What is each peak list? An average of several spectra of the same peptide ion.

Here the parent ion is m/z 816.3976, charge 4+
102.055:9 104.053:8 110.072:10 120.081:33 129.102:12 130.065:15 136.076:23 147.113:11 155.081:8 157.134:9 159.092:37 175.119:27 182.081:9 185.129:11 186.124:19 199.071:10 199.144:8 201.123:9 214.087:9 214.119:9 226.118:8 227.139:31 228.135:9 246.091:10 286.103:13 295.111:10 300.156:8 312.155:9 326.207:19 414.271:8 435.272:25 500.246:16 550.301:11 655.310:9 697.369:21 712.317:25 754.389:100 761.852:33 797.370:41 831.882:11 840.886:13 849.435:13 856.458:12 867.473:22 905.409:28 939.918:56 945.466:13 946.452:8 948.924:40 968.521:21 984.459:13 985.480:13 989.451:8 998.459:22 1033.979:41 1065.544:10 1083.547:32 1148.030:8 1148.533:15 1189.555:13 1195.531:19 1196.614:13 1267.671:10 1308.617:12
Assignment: RDIDENRTEYMVASESVALDTLGFDFLR - 99%
Modified residues: none | Intensity explained: 66% | Protein match: Amidophosphoribosyltransferase (purF, P0AG16) | Protein positions: 196-223
Peak assignments:
102.055 9 Imm-E
104.053 8 Imm-M
110.072 10 n/a
120.081 33 Imm-F
129.102 12 n/a
130.065 15 n/a
136.076 23 Imm-Y
147.113 11 n/a
155.081 8 n/a
157.134 9 internal AL-CO
159.092 37 n/a
175.119 27 y1
182.081 9 n/a
185.129 11 internal AL
186.124 19 n/a
199.071 10 n/a
199.144 8 n/a
201.123 9 n/a
214.087 9 n/a
214.119 9 n/a
226.118 8 n/a
227.139 31 n/a
228.135 9 n/a
246.091 10 n/a
286.103 13 n/a
295.111 10 internal YM
300.156 8 internal ALD
312.155 9 n/a
326.207 19 n/a
414.271 8 n/a
435.272 25 y3
500.246 16 b4
550.301 11 y4
655.310 9 n/a
697.369 21 y5
712.317 25 b11(2+)
754.389 100 y6
761.852 33 b12(2+)
797.370 41 b13(2+)
831.882 11 b14-H2O(2+)
840.886 13 b14(2+)
849.435 13 n/a
856.458 12 n/a
867.473 22 y7
905.409 28 b15(2+)
939.918 56 b16-H2O(2+)
945.466 13 n/a
946.452 8 n/a
948.924 40 b16(2+)
968.521 21 y8
984.459 13 n/a
985.480 13 n/a
989.451 8 b17-H2O(2+)
998.459 22 b17(2+)
1033.979 41 b18(2+)
1065.544 10 y9-H2O
1083.547 32 y9
1148.030 8 b20(2+)
1148.533 15 b20(2+) M+1
1189.555 13 b21-H2O(2+)
1195.531 19 n/a
1196.614 13 n/a
1267.671 10 y11
1308.617 12 n/a

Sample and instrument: The sample under study is from Escherichia coli. Note that fragmentation was by HCD.